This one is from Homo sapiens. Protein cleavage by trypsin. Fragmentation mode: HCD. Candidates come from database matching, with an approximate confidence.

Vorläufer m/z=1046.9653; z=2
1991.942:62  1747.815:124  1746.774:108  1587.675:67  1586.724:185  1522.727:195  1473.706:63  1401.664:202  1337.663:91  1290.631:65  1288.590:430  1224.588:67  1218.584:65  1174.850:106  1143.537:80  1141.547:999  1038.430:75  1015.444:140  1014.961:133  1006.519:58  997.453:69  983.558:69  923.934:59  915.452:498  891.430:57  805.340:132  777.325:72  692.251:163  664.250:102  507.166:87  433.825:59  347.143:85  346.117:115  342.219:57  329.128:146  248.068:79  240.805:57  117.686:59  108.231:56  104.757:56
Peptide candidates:
1. C[Carbamidomethyl]SVC[Carbamidomethyl]GGAIM[Oxidation]PEPGQEETVR (good)
PTMs: carbamidomethylation on C1, carbamidomethylation on C4 and oxidation on M9
Molecular formula: C83H137N25O32S3
Calculated mass: 2091.9024 Da
Precursor error: +6.5 ppm
Intensity explained: 69%
Bonds covered: 7 of 18
Source protein: Thyroid receptor-interacting protein 6 (TRIP6, Q15654)
Residues: 399-417
Precursor neutral mass: 2091.916 Da
Stretches of unproven order: C1-S2, G5-A7, P10-E11, P12-R19
Peak annotations: 248.07 b_2, 329.13 b_3-H2O, 346.12 int C[Carbamidomethyl]GGA, 347.14 b_3, 507.17 b_4, 664.25 a_7, 692.25 b_7, 805.34 b_8, 915.45 y_8, 1014.96 precursor-CH4SO++, 1038.43 precursor-NH3++, 1141.55 y_10, 1224.59 y_11-CH4SO, 1288.59 y_11, 1337.66 y_12-CH4SO, 1401.66 y_12, 1586.72 y_15, 1746.77 y_16